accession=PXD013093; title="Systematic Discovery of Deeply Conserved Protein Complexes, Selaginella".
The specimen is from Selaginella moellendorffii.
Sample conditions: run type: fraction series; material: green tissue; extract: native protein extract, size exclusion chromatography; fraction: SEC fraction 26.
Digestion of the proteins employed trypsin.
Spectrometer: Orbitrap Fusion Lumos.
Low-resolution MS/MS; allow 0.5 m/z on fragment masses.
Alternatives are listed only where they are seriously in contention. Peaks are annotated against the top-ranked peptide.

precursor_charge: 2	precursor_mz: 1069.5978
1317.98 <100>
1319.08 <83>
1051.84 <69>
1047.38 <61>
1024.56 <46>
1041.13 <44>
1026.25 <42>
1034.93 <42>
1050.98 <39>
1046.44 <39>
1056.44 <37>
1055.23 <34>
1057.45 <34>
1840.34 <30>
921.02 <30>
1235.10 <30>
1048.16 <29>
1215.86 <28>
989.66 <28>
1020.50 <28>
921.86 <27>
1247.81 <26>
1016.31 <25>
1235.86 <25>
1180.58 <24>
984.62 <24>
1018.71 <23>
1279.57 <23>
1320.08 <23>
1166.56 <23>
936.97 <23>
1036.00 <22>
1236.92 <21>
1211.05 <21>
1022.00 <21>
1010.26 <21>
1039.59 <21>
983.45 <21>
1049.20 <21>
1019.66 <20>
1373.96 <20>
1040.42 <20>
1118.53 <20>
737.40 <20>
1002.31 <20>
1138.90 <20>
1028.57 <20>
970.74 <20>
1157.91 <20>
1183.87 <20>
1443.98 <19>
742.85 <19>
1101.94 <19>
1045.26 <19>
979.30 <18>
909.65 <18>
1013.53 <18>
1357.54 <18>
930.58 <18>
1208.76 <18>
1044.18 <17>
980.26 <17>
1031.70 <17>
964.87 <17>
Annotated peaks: 930.58 (y10), 984.62 (y20(2+)), 1208.76 (b12), 1247.81 (b13-H2O), 1443.98 (y15)
Top hit: AVKPVVTGVEVEGGDGVIGSIR
Match confidence: uncertain, 60%